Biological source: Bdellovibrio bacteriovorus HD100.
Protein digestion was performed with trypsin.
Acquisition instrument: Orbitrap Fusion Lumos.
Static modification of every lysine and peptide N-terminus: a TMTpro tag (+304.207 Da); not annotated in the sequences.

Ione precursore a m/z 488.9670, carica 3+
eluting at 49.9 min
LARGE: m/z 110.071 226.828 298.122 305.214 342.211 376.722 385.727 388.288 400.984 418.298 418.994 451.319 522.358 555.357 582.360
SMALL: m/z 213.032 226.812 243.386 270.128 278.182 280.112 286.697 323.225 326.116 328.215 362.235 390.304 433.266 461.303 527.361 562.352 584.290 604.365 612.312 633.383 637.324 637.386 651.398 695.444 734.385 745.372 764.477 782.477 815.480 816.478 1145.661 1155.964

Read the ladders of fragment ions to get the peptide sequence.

Given a precursor m/z of 488.9670 and a charge of 3+, the neutral mass equals 1463.879 Da.

The y ladder begins at 19.018 (water plus a proton) and is read from the C-terminus:
y1 451.319: +432.301 = K(+304.21)
y2 582.360: +131.041 = M
y3 695.444: +113.084 = L/I
y4 782.477: +87.033 = S
From the last y ion to the intact peptide (MH+): 682.41 = unidentified residues

b ions read from the N-terminal end; the starting point is a proton (1.007):
b1 418.298: +417.291 = L/I with the terminal +304.21
b2 555.357: +137.059 = H

From b 555.357, y 782.477 and the neutral mass: 128.06 = Q

Matched to IHQSLMK, 1463.878 Da calc. The ladders do not distinguish L from I.

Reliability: 99%
Ion assignments: y1 = 451.319, b1 = 418.298, y2 = 582.360, b2 = 555.357, imm. H = 110.071, b4-H2O++ = 376.722, cleaved tag = 305.214, b4++ = 385.727, b3++ = 342.211, b2++ = 278.182, a1 = 390.304, y4 = 782.477, y3 = 695.444, a2 = 527.361, b5-H2O++ = 433.266